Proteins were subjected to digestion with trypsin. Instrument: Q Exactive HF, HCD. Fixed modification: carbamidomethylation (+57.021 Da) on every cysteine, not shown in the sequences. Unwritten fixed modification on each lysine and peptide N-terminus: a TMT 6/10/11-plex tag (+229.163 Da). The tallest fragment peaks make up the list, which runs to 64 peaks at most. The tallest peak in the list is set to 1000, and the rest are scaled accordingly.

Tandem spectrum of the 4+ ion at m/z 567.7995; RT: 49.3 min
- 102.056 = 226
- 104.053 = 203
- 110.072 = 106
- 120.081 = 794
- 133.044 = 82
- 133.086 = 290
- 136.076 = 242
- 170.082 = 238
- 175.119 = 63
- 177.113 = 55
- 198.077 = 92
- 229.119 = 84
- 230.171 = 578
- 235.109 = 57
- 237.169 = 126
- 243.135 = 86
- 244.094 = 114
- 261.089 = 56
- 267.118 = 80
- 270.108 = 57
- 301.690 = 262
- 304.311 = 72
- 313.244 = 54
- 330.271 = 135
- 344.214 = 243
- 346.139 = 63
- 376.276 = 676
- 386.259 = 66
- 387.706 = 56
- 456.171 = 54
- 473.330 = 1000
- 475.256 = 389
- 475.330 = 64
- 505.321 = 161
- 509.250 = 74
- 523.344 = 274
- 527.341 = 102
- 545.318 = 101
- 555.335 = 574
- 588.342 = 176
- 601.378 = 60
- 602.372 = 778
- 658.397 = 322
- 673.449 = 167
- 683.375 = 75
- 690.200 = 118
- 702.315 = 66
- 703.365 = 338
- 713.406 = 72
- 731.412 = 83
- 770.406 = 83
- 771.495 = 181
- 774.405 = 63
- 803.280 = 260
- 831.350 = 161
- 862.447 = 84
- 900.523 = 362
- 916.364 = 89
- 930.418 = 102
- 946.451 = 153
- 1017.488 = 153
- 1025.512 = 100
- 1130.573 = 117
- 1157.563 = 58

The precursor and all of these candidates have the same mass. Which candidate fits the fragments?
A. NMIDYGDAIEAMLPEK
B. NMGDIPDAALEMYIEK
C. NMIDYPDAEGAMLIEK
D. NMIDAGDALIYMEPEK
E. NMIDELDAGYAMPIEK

D, NMIDAGDALIYMEPEK. Count of matched b and y ions: 8 for A, 4 for B, 6 for C, 15 for D and 6 for E.

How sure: firm
Fragment assignments:
Imm-E: 102.06
Imm-M: 104.05
Imm-Y: 136.08
tag ion: 230.17
internal DAG: 244.09
y(3)++: 301.69
b(1): 344.21
y(1): 376.28
b(2): 475.26
y(2): 505.32
b(3): 588.34
y(3): 602.37
b(4): 703.37
y(4)-H2O: 713.41
y(4): 731.41
b(5): 774.41
y(5): 862.45
b(7): 946.45
b(8): 1017.49
y(6): 1025.51
b(9): 1130.57